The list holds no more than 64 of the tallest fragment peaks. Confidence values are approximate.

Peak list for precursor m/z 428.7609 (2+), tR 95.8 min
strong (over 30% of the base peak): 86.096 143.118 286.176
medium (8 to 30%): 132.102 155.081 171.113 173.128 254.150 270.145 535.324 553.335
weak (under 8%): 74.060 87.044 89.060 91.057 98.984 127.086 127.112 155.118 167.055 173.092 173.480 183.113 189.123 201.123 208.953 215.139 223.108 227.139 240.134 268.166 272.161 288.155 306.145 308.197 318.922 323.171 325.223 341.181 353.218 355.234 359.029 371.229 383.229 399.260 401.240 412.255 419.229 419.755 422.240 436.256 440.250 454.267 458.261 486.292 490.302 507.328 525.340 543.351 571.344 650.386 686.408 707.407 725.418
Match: GLTVSIPGL, almost certain, 99%
Explained intensity: 78%; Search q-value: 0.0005; Measured neutral mass: 855.507 Da; Residues whose order the peaks leave open: G1-L2
Annotated peaks: y3 (286.176), imm(L/I) (86.096), a2 (143.118), internal PG (155.081), b6-H2O (553.335), y1 (132.102), b2 (171.113), internal TV-CO (173.128), b3-H2O (254.150), internal TVS-H2O (270.145), y2 (189.123), b3 (272.161), b4-H2O (353.218), internal TV (201.123), y4 (399.260), b5-H2O (440.250), y7 (686.408), b8-H2O (707.407), imm(T) (74.060), b6 (571.344), internal TVS (288.155), b5 (458.261), internal PG-CO (127.086), precursor-H2O^2+ (419.755), b4 (371.229), b7-H2O (650.386), y5 (486.292), internal TV-H2O (183.113), y3-H2O (268.166), internal LTVS (401.240), internal LT (215.139), a6 (543.351), b8 (725.418)

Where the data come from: The material is from Homo sapiens. The workflow contained no protease digestion step. Mass spectrometer Orbitrap Fusion, fragmentation HCD.